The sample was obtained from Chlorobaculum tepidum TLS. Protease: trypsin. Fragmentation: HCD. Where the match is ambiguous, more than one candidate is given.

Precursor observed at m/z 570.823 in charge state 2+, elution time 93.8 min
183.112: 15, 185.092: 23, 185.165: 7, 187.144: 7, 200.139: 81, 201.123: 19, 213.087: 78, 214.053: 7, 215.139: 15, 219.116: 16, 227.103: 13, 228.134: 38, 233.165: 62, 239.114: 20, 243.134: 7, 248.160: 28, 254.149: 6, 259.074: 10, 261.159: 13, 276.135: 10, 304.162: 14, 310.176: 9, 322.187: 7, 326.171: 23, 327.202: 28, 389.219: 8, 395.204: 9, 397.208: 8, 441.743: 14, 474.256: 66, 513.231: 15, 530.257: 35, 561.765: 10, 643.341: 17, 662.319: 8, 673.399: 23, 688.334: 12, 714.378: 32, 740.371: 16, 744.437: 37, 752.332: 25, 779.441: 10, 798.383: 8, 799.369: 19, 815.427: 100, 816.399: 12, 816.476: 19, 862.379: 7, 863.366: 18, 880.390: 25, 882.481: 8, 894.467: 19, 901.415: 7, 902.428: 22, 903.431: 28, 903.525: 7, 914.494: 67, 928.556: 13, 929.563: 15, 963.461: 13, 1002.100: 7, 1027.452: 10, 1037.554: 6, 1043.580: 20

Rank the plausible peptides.
PDIAAGQISIR, high

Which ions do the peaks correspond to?
185.092 -> a2, 213.087 -> b2, 326.171 -> b3, 397.208 -> b4, 673.399 -> y6, 744.437 -> y7, 928.556 -> y9, 929.563 -> y9 M+1, 1043.580 -> y10

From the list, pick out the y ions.
y6, y7, y9 and y10.

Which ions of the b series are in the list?
b2, b3 and b4.

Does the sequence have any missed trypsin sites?
Missed sites: 0.